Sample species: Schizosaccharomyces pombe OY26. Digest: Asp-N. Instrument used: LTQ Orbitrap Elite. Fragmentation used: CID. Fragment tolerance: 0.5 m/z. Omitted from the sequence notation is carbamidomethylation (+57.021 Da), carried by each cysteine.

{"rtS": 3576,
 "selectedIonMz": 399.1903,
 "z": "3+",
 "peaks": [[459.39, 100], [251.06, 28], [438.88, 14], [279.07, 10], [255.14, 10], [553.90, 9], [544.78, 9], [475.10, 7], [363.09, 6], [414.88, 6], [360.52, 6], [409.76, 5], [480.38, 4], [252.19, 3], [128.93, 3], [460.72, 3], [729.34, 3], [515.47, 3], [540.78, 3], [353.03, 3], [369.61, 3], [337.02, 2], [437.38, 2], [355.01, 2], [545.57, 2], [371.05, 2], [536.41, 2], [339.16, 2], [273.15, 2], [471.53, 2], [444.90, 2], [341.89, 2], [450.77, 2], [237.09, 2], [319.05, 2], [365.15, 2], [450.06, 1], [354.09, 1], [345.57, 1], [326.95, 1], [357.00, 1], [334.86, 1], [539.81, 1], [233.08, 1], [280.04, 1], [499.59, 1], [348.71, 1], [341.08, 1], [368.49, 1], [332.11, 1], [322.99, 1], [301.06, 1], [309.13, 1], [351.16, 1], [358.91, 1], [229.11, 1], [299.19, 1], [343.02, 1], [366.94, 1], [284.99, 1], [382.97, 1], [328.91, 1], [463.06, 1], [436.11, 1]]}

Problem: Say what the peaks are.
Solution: 409.76 (y7++), 459.39 (y8++), 540.78 (y9++), 279.07 (b2), 480.38 (b8++), 553.90 (b9++), 544.78 (b9-H2O++), 251.06 (a2)

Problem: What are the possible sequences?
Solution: DYVKMNHAFA (99%)

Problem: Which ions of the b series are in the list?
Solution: b2, b8 and b9.